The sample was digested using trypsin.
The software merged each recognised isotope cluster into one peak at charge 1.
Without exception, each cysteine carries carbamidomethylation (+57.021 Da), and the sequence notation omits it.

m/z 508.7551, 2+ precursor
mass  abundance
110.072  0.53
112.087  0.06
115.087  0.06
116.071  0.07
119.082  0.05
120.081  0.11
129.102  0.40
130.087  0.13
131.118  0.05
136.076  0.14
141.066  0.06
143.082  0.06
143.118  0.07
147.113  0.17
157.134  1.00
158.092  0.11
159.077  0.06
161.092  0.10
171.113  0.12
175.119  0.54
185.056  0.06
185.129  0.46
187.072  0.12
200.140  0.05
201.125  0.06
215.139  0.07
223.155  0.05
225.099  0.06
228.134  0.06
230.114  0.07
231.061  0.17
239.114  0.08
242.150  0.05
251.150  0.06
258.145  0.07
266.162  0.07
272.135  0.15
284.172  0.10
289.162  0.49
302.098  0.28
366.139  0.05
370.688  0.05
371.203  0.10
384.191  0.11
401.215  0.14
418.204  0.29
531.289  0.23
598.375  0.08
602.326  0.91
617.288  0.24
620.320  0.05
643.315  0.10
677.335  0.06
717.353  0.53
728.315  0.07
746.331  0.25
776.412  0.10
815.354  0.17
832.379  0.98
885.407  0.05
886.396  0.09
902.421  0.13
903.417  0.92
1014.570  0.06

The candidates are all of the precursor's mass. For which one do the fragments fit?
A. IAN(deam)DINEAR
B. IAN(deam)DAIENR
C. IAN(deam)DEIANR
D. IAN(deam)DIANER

B, peptide IAN(deam)DAIENR. A count of matched b and y ions gives 6 for A, 9 for B, 7 for C and 7 for D.

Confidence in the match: 99%
Peak annotations: 112.087 (immonium R-NH3), 157.134 (a2), 158.092 (y1-NH3), 159.077 (int(AN(deam)-CO)), 175.119 (y1), 185.129 (b2), 187.072 (int(AN(deam))), 231.061 (int(N(deam)D)), 272.135 (y2-NH3), 289.162 (y2), 302.098 (int(AN(deam)D)), 418.204 (y3), 531.289 (y4), 602.326 (y5), 717.353 (y6), 815.354 (y7-NH3), 832.379 (y7), 885.407 (y8-H2O), 886.396 (y8-NH3), 903.417 (y8)